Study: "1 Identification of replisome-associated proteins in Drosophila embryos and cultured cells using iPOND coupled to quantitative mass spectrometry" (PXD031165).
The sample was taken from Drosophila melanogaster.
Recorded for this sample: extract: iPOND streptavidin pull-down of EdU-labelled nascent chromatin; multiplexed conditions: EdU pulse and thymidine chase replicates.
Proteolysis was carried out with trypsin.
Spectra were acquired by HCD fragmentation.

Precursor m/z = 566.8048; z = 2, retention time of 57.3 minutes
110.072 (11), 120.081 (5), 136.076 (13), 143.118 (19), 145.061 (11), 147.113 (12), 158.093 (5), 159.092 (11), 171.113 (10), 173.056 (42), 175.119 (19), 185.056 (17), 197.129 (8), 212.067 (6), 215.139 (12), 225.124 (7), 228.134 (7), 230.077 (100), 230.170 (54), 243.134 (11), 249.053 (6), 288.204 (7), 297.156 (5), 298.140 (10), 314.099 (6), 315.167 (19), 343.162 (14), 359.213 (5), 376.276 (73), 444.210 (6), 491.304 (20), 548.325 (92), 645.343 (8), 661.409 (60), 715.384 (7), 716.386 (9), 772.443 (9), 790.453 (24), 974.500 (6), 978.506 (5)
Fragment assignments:
y1 376.276
y2 491.304
y3 548.325
y4 661.409
y5 790.453
b2 173.056
b3 230.077
b4 343.162
y5-H2O 772.443
b3-H2O 212.067
a2 145.061
a4 315.167
GL-CO internal 143.118
GL internal 171.113
LE-CO internal 215.139
LE-H2O internal 225.124
GGL internal 228.134
LE internal 243.134
cleaved tag 230.170
Peptide matches:
* DGGLELGDK(+229.16) (prob. 99%)
Formula: C45[13C]4H82N11[15N]O18
Calculated monoisotopic mass: 1131.5975 Da
Precursor mass error: -2.1 ppm
Bond coverage: 7 of 8
Measured neutral mass: 1131.595 Da